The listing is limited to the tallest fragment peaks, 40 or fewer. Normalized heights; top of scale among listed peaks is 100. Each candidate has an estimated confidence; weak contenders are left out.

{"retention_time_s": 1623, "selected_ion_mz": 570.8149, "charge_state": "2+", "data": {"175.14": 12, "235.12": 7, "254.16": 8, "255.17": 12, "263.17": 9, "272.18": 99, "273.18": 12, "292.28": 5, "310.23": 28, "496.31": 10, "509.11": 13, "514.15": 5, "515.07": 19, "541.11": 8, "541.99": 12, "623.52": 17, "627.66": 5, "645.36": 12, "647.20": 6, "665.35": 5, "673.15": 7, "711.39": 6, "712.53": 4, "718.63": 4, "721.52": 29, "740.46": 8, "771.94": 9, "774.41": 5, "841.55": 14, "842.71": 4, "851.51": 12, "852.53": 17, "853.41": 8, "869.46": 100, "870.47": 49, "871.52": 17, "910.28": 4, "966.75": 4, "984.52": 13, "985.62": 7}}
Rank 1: RPLEMIEPR
Reliability: 0.98
Other candidates: none close
Formula: C49H85N15O14S; Bond coverage: 6 of 8; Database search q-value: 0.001; Protein match: Small ribosomal subunit protein uS9 (RPS16, P62249); Cleavage: one end was not made by the enzyme; Residues whose order the peaks leave open: P2-L3, M5-I6
Annotation:
175.14: y1
255.17: y2-17
272.18: y2
496.31: b4
645.36: y5
740.46: b6
774.41: y6
851.51: b7-18
852.53: b7-17
853.41: b7-17 isotope
869.46: b7
870.47: b7 isotope
984.52: y8
985.62: y8 isotope

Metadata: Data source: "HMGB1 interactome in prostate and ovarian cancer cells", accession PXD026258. Source organism: Homo sapiens. Experimental condition: material: cancer cells. The protein sample was treated with trypsin for digestion. Spectra were recorded on LTQ Orbitrap Velos using CID fragmentation. Low-resolution MS/MS; allow 0.5 m/z on fragment masses.